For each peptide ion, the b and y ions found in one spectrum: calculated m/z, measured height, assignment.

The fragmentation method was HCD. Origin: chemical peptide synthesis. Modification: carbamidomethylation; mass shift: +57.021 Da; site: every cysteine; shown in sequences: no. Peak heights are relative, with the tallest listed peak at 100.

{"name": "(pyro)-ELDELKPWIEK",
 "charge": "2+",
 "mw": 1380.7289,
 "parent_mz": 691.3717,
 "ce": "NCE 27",
 "mzs": [147.113,225.123,276.155,340.150,389.239,457.279,469.193,497.256,521.800,575.319,579.314,582.277,672.372,710.372,800.466,807.425,913.551,993.504,1042.593,1106.588,1157.620,1235.631],
 "intensities": [31,4,38,19,12,10,60,1,14,5,15,20,100,2,32,2,14,12,2,12,1,11],
 "ann": ["y1","b2","y2","b3","y3","y7^2","b4","b8^2","y8^2","y4","y9^2","b5","y5","b6","y6","b7","y7","b8","y8","b9","y9","b10"]}

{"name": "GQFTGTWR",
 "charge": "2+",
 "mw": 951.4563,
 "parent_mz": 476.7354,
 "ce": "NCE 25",
 "mzs": [175.119,186.087,310.661,333.156,361.198,384.195,434.203,462.246,519.267,620.315,767.383],
 "intensities": [2,53,1,7,4,5,3,4,33,50,100],
 "ann": ["y1","b2","y5^2","b3","y2","y6^2","b4","y3","y4","y5","y6"]}

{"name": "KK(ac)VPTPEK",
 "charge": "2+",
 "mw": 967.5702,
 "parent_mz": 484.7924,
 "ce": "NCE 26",
 "mzs": [147.113,276.155,298.692,299.208,373.208,398.276,420.745,474.256,495.329,571.309,596.377,670.377,693.429,822.472,840.483],
 "intensities": [61,13,2,35,100,71,4,8,4,99,72,75,3,51,80],
 "ann": ["y1","y2","b5^2","b2","y3","b3","y7^2","y4","b4","y5","b5","y6","b6","b7","y7"]}

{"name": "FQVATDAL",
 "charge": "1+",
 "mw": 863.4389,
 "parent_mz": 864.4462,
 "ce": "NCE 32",
 "mzs": [203.139,276.134,318.166,375.203,419.214,446.240,490.251,662.314],
 "intensities": [4,100,2,28,2,4,2,2],
 "ann": ["y2","b2","y3","b3","y4","b4","y5","b6"]}

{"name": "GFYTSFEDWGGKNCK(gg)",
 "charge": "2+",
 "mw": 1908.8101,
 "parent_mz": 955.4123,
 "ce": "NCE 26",
 "mzs": [205.097,261.156,368.160,421.186,469.208,535.229,663.324,703.309,720.346,721.312,771.836,777.367,832.351,853.367,926.902,947.378,963.447,1078.474,1133.457,1190.479,1207.516,1354.584,1375.595,1441.616,1489.638,1542.664,1649.669],
 "intensities": [9,35,29,27,27,25,16,11,38,22,43,100,8,58,38,31,94,93,19,22,82,58,9,57,12,33,9],
 "ann": ["b2","y1","b3","y2","b4","y3","y4","b6","y5","y11^2","y12^2","y6","b7","y13^2","y14^2","b8","y7","y8","b9","b10","y9","y10","b12","y11","b13","y12","b14"]}

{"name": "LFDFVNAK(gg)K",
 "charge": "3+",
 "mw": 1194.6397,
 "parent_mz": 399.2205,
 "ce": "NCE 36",
 "mzs": [147.113,261.160,376.187,389.251,460.288,574.331,673.399,820.468,935.495],
 "intensities": [15,100,36,100,81,66,29,6,6],
 "ann": ["y1","b2","b3","y2","y3","y4","y5","y6","y7"]}

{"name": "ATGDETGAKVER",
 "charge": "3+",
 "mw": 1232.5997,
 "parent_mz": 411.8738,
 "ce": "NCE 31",
 "mzs": [173.092,175.119,301.685,304.162,330.195,380.719,403.230,445.241,502.754,531.265,581.789,602.362,659.383,760.431,889.474],
 "intensities": [19,12,2,7,6,40,18,26,26,100,28,11,41,27,7],
 "ann": ["b2","y1","y5^2","y2","y6^2","y7^2","y3","y8^2","y9^2","y10^2","y11^2","y5","y6","y7","y8"]}

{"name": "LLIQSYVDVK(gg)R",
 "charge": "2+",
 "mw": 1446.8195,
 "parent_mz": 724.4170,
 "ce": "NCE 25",
 "mzs": [175.119,227.175,340.259,417.257,468.318,516.325,554.791,611.333,631.352,667.875,718.413,730.421,817.482,893.484,932.509,980.516,1031.577,1108.575,1221.659],
 "intensities": [7,58,18,7,11,11,19,53,31,10,4,44,2,44,3,100,3,68,23],
 "ann": ["y1","b2","b3","y2","b4","y3","y8^2","y9^2","y4","y10^2","b6","y5","b7","y6","b8","y7","b9","y8","y9"]}

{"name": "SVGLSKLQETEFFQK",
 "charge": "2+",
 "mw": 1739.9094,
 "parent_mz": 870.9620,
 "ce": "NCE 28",
 "mzs": [147.113,187.108,244.129,275.171,357.213,422.240,569.308,649.343,685.424,692.859,777.912,928.441,942.525,1056.500,1169.584,1172.616,1297.679,1319.684,1384.711,1466.753],
 "intensities": [40,20,60,40,20,40,20,20,60,40,100,40,20,60,60,40,20,20,40,20],
 "ann": ["y1","b2","b3","y2","b4","y3","y4","y10^2","b7","y11^2","y13^2","y7","b9","y8","y9","b11","y10","b12","y11","b13"]}

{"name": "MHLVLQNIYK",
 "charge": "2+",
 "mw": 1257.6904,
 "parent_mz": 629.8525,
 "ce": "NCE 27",
 "mzs": [147.113,269.107,310.176,382.191,418.726,423.260,481.259,537.303,564.332,594.343,665.362,722.402,778.446,836.445,877.514,949.529,990.598,1112.592,1127.657],
 "intensities": [7,100,16,47,3,2,12,5,41,5,8,3,20,6,32,6,51,2,3],
 "ann": ["y1","b2","y2","b3","b7^2","y3","b4","y4","y9^2","b5","y5","b6","y6","b7","y7","b8","y8","b9","y9"]}

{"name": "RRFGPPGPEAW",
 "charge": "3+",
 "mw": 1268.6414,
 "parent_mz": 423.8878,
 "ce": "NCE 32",
 "mzs": [205.097,276.134,307.680,356.206,384.717,433.243,497.764,533.283],
 "intensities": [19,5,1,1,17,7,100,13],
 "ann": ["y1","y2","b5^2","b6^2","b7^2","b8^2","b9^2","b10^2"]}

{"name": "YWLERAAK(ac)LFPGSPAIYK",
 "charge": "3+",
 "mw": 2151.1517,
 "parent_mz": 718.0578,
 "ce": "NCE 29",
 "mzs": [147.113,310.176,350.150,410.211,416.732,423.260,463.234,490.266,530.782,587.324,591.350,660.859,678.382,735.404,748.378,819.415,832.456,845.470,890.452,902.012,979.525,995.051,1003.530,1060.557,1092.609,1173.641,1320.710],
 "intensities": [3,6,15,6,34,3,1,4,39,7,11,1,3,11,3,1,100,4,6,15,11,2,1,16,3,22,10],
 "ann": ["y1","y2","b2","b6^2","y8^2","y3","b3","y9^2","b8^2","b9^2","y5","b10^2","y6","y7","b5","b6","y8","y15^2","b7","y16^2","y9","y17^2","b17^2","b8","y10","b9","b10"]}